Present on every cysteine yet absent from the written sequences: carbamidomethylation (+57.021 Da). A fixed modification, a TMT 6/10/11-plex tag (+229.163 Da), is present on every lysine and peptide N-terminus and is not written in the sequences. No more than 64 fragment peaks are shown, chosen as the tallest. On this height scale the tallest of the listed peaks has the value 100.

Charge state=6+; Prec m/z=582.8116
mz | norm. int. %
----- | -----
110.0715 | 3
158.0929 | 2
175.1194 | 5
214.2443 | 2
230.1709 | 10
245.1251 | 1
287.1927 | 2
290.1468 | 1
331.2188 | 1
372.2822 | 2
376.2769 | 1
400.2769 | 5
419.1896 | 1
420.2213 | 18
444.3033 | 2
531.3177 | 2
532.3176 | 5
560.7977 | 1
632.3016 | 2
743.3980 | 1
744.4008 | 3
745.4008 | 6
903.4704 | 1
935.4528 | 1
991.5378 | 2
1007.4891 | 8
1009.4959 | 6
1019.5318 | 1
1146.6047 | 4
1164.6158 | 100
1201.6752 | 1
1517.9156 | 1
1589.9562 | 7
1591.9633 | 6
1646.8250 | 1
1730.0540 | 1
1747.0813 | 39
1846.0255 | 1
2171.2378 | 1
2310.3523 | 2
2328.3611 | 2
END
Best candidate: TLPGM(ox)HHPIQMKPADSEKSNAVEDR - strong
PTMs: oxidation on M5
Elemental formula: C141[13C]12H250N39[15N]3O46S2
Backbone bonds with an ion: 7 of 24
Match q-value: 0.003
Precursor neutral mass: 3490.826 Da
Stretches of unproven order: P3-H7, P8-K12, P13-V22
Assignments:
* 110.0715 = imm. H
* 158.0929 = y1-NH3
* 175.1194 = y1
* 230.1709 = intact tag
* 290.1468 = y2
* 331.2188 = b1
* 419.1896 = y3
* 444.3033 = b2
* 991.5378 = a7
* 1019.5318 = b7
* 1164.6158 = prec 3+
* 1646.8250 = y13
* 1846.0255 = b12

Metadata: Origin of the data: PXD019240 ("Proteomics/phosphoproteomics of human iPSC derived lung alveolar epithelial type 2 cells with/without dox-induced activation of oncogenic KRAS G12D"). The analysed material came from Homo sapiens. Recorded for this sample: strain: iPSC line with NKX2-1 GFP and SFTPC tdTomato reporters; material: iPSC-derived alveolar epithelial type 2 cells; genotype: doxycycline-inducible KRAS G12D in AAVS1; extract: whole proteome; tmt mix: doxycycline vs vehicle. Proteolysis was carried out with trypsin. The experiment used Q Exactive HF-X as its mass spectrometer. These are deconvoluted peaks, so an ion of higher charge, the precursor included, can appear at its 1+ m/z.